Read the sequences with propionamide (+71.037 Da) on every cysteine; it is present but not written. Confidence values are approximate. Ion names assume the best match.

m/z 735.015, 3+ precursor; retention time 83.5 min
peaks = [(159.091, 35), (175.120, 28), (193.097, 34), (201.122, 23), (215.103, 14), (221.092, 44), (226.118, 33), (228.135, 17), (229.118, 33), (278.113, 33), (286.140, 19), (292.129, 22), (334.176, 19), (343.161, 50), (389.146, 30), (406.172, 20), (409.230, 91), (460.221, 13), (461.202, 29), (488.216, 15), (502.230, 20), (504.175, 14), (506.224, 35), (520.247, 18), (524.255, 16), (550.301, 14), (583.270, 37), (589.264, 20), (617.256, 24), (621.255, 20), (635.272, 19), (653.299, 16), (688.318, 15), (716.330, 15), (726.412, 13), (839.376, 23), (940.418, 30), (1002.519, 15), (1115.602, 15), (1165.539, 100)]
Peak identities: 175.120 y1 +R; 409.230 y3 +PH; 524.255 y4 +D; 653.299 y5 +E; 839.376 y6 +W; 940.418 y7 +T; 1165.539 y9 +PQ; 583.270 y9^2; 221.092 b2 +GY; 334.176 b3 +I; 520.247 b4 +W; 193.097 a2; 226.118 internal-PQ; 278.113 internal-NY; 292.129 internal-YGA; 406.172 internal-NYGA; 159.091 imm(W)
Likeliest peptide: GYIWNYGALPQTWEDPHR
Probability correct: 0.99
PTMs: none | Molecular formula: C103H139N27O28 | Bonds covered: 10 of 17 | Source protein: inorganic diphosphatase (PPA2, A0A3Q1LXA8) | Residues: 145-162 | Precursor neutral mass: 2202.023 Da

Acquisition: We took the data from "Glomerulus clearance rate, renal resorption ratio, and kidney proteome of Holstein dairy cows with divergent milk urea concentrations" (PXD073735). Biological source: Bos taurus. The protease here was trypsin. For these measurements the instrument was Q Exactive HF.